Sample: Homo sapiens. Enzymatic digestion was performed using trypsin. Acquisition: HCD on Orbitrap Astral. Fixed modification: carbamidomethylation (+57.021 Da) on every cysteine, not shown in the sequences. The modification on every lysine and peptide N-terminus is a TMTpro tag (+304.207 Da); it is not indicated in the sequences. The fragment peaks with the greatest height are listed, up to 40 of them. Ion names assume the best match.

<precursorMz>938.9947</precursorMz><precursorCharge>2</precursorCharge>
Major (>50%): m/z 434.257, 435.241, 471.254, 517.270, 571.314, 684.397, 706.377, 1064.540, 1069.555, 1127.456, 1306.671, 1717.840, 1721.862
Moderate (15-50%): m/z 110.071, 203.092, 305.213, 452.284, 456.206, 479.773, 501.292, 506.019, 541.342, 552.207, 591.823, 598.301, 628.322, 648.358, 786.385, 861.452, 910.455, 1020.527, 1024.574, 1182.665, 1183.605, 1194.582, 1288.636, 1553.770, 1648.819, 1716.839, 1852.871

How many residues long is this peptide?
Length: 12 residues.

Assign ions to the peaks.
- imm. H, 110.071
- tag ion, 305.213
- b1, 434.257
- int QIQT, 471.254
- b2, 571.314
- b7 2+, 591.823
- b3, 684.397
- b9 2+, 706.377
- y8, 1064.540
- b6, 1069.555
- y10, 1306.671

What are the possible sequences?
#1 EHIEQQIQTYQR | 99%

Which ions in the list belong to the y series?
y8 and y10.

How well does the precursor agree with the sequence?
m/z calculated: 938.9955. Resulting error: -0.8 ppm.

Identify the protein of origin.
Exocyst complex component 7 (EXOC7, Q9UPT5), residues 610 to 621.

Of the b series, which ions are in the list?
b1, b2, b3, b6, b7 and b9.